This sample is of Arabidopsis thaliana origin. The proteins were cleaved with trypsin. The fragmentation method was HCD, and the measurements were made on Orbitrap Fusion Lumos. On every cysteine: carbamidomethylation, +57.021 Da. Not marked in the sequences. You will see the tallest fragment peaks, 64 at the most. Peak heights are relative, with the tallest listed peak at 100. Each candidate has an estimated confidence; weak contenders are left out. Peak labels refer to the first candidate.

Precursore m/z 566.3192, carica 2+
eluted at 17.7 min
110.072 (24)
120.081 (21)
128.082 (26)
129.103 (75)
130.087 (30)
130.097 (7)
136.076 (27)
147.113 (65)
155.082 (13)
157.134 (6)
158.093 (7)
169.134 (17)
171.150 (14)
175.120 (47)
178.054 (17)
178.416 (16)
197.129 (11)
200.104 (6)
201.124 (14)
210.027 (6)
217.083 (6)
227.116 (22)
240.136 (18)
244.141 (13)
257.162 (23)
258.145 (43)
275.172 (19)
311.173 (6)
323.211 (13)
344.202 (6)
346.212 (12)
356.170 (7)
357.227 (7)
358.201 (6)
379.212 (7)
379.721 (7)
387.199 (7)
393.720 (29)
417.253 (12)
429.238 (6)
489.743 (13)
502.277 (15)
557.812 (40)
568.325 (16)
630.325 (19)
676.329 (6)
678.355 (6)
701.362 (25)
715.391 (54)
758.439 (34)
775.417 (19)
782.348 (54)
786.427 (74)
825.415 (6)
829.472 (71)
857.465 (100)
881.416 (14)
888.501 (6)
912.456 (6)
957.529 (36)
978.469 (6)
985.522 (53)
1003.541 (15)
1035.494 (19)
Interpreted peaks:
- 147.11: y1
- 275.17: y2
- 346.21: y3
- 417.25: y4
- 311.17: y6^2+
- 678.36: y7
- 775.42: y8
- 888.50: y9
- 244.14: b2
- 357.23: b3
- 568.33: b6
- 715.39: b7
- 358.20: b7^2+
- 786.43: b8
- 393.72: b8^2+
- 857.47: b9
- 429.24: b9^2+
- 985.52: b10
- 129.10: y1-18
- 130.09: y1-17
- 257.16: y2-18
- 258.15: y2-17
- 227.12: b2-17
- 758.44: a8
- 829.47: a9
- 957.53: a10
- 557.81: prec-17^2+
- 155.08: int PG
- 200.10: int AQ
- 120.08: F immonium
Leading candidate: SRLPGGFAAQK (confidence 0.99)
Modifications: none | Chemical formula: C50H82N16O14 | Monoisotopic mass: 1130.6196 Da | Precursor error: +3.7 ppm | Matched intensity: 64% | Bonds covered: 9 of 10 | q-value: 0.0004